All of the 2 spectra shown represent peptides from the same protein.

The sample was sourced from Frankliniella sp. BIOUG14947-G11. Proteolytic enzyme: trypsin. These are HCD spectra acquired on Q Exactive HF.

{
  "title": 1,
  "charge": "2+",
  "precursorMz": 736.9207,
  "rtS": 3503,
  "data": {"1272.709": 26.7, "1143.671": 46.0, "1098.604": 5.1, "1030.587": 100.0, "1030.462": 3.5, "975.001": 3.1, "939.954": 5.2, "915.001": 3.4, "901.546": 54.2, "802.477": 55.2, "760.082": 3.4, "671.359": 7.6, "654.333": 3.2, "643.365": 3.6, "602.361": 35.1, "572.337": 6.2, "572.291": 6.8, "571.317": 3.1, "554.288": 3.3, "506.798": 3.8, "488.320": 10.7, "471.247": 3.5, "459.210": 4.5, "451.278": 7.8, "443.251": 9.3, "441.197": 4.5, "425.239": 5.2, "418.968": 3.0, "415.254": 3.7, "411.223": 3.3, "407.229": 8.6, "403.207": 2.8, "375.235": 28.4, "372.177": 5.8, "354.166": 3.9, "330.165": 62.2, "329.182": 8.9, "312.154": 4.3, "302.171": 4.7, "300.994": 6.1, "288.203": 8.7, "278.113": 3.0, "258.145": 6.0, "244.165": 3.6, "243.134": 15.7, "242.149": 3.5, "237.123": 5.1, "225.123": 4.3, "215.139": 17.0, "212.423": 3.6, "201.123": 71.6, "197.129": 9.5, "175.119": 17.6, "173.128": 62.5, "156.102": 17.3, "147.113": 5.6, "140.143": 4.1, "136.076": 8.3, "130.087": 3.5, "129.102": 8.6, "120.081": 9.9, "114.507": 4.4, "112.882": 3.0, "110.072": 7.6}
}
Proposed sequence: SLEIEVK(lac)NLSIR
Conf.: 90%
Other contenders: nothing close
Matched peaks: 1030.587 -> y8; 201.123 -> b2; 173.128 -> a2; 330.165 -> b3; 802.477 -> y6; 901.546 -> y7; 1143.671 -> y9; 602.361 -> y5; 375.235 -> y3; 1272.709 -> y10; 175.119 -> y1; 215.139 -> internal LE-CO; 243.134 -> internal LE; 488.320 -> y4; 443.251 -> b4; 288.203 -> y2; 451.278 -> y7 2+; 671.359 -> b6; 572.291 -> b5; 572.337 -> y9 2+; 372.177 -> internal EIE; 425.239 -> b4-H2O; 1098.604 -> b9; 302.171 -> a3; 312.154 -> b3-H2O; 225.123 -> internal LE-H2O; 354.166 -> internal EIE-H2O; 415.254 -> a4; 643.365 -> a6; 471.247 -> internal EIEV

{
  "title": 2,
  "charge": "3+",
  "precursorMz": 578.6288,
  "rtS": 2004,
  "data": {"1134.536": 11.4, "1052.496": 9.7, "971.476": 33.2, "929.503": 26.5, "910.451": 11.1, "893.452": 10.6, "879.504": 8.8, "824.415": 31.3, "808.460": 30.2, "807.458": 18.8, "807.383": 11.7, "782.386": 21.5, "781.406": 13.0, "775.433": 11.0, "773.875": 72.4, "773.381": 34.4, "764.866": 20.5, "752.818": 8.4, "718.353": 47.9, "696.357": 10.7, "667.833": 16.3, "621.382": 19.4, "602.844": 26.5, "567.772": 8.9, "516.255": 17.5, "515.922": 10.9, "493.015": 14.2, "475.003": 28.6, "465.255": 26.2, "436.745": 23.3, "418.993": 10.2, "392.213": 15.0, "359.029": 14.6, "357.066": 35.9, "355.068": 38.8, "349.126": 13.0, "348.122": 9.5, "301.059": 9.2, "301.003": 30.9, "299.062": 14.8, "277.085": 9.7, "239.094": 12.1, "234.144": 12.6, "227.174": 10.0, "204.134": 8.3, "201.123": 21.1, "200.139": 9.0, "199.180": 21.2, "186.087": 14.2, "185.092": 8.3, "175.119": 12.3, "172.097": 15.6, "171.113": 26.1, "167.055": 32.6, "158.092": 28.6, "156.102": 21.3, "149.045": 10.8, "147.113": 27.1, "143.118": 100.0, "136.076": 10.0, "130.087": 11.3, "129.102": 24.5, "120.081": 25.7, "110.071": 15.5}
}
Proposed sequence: GIQTK(lac)SHEFLEGTSK
Conf.: 90%
Other contenders: nothing close
Matched peaks: 143.118 -> a2; 773.875 -> y13-NH3 2+; 718.353 -> y12 2+; 773.381 -> y13-H2O 2+; 824.415 -> b7; 147.113 -> y1; 171.113 -> b2; 120.081 -> imm F; 129.102 -> y1-H2O; 782.386 -> y13 2+; 667.833 -> y11 2+; 110.071 -> imm H; 392.213 -> y4; 781.406 -> y7; 234.144 -> y2; 1134.536 -> y10; 130.087 -> y1-NH3; 910.451 -> y8; 567.772 -> y10 2+

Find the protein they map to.
Paramyosin (LOC113210410, A0A9C6TY76, Frankliniella occidentalis).

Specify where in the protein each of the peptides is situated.
GIQTKSHEFLEGTSK (305-319), SLEIEVKNLSIR (517-528).

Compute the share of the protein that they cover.
Together they cover 27 out of 683 residues (4%).